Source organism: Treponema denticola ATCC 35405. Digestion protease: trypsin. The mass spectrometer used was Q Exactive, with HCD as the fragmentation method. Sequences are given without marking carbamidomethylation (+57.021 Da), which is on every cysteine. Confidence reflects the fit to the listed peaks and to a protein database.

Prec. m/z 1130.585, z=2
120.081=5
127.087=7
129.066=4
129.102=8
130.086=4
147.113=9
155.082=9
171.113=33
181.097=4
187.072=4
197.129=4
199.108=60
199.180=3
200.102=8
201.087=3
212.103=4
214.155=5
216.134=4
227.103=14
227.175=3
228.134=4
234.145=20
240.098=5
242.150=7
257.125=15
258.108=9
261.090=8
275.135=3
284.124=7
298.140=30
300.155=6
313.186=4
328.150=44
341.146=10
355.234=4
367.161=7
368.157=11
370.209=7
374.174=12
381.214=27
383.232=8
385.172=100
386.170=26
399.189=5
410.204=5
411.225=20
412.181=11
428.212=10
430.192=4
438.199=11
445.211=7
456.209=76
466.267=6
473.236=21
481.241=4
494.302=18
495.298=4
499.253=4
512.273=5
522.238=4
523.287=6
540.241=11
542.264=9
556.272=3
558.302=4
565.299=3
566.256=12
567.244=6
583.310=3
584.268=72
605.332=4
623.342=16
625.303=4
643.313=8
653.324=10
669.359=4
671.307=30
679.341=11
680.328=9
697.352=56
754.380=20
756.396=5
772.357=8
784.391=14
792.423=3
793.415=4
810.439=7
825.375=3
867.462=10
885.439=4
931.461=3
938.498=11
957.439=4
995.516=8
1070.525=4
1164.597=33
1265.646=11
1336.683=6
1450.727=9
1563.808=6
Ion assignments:
147.113: y1 +K
234.145: y2 +S
381.214: y3 +F
494.302: y4 +I
623.342: y5 +E
754.380: y6 +M
867.462: y7 +L
938.498: y8 +A
1164.597: y10 +PE
1265.646: y11 +T
1336.683: y12 +A
1450.727: y13 +N
1563.808: y14 +L
199.108: b2 +(+26)-TA
328.150: b3 +E
385.172: b4 +G
456.209: b5 +A
584.268: b6 +Q
697.352: b7 +L
810.439: b8 +L
995.516: b10 +NA
129.102: y1-H2O
130.086: y1-NH3
216.134: y2-H2O
605.332: y5-H2O
181.097: b2-H2O
367.161: b4-H2O
438.199: b5-H2O
566.256: b6-H2O
567.244: b6-NH3
679.341: b7-H2O
680.328: b7-NH3
792.423: b8-H2O
793.415: b8-NH3
171.113: a2
300.155: a3
428.212: a5
556.272: a6
669.359: a7
129.066: internal-GA
187.072: internal-EG
199.180: internal-LL-CO
200.102: internal-AQ
201.087: internal-AE
214.155: internal-QL-CO
227.103: internal-PE
227.175: internal-LL
228.134: internal-LN
240.098: internal-AEG-H2O
242.150: internal-QL
257.125: internal-GAQ
258.108: internal-AEG
261.090: internal-ME
298.140: internal-PEA
313.186: internal-AQL
355.234: internal-QLL
370.209: internal-GAQL
374.174: internal-LME
386.170: internal-EGAQ
399.189: internal-ATPE
411.225: internal-PEAL
445.211: internal-EALM
542.264: internal-PEALM
671.307: internal-PEALME
120.081: imm. F
Candidate sequences:
1. (+26)-TAEGAQLLNATPEALMEIFSK 0.90
PTMs: an acetaldehyde adduct on the N-terminus; Calculated mass: 2259.1457 Da; Intensity explained: 82%; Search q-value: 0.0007; Protein: peptidylprolyl isomerase (TDE_1658, Q73M52); Taxon: Treponema denticola; Neutral mass: 2259.155 Da; Residues the ladder does not order: T1-A2, P12-E13